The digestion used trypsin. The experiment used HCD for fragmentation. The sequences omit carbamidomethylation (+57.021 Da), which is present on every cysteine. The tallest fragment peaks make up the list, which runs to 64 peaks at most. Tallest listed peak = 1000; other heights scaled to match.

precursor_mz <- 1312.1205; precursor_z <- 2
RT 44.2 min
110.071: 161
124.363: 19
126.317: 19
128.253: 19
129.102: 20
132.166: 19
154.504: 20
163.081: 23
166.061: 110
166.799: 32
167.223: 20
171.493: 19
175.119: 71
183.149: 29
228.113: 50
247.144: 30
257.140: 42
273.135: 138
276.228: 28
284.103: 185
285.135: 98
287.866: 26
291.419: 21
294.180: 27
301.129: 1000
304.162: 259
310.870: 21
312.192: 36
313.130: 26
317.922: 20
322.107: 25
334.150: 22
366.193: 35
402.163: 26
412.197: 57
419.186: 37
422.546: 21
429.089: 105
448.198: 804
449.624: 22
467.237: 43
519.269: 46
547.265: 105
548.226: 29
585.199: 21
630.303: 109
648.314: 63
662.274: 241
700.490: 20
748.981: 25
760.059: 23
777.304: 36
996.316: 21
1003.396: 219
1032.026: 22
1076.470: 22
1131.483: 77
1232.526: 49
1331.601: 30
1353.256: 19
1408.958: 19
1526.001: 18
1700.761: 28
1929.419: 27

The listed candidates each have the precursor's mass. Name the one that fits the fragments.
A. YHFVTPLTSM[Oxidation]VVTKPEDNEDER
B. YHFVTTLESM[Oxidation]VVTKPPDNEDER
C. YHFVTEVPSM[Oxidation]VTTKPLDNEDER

The answer is A.

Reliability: almost certain, 99%
Peak labels:
| m/z | ion |
|---|---|
| 175.12 | y1 |
| 304.16 | y2 |
| 419.19 | y3 |
| 548.23 | y4 |
| 662.27 | y5 |
| 777.30 | y6 |
| 1003.40 | y8 |
| 1131.48 | y9 |
| 1232.53 | y10 |
| 1331.60 | y11 |
| 301.13 | b2 |
| 448.20 | b3 |
| 547.27 | b4 |
| 648.31 | b5 |
| 402.16 | y3-NH3 |
| 630.30 | b5-H2O |
| 273.14 | a2 |
| 519.27 | a4 |
| 247.14 | int. FV |
| 257.14 | int. HF-CO |
| 285.14 | int. HF |
| 294.18 | int. TPL-H2O |
| 312.19 | int. TPL |
| 110.07 | immonium H |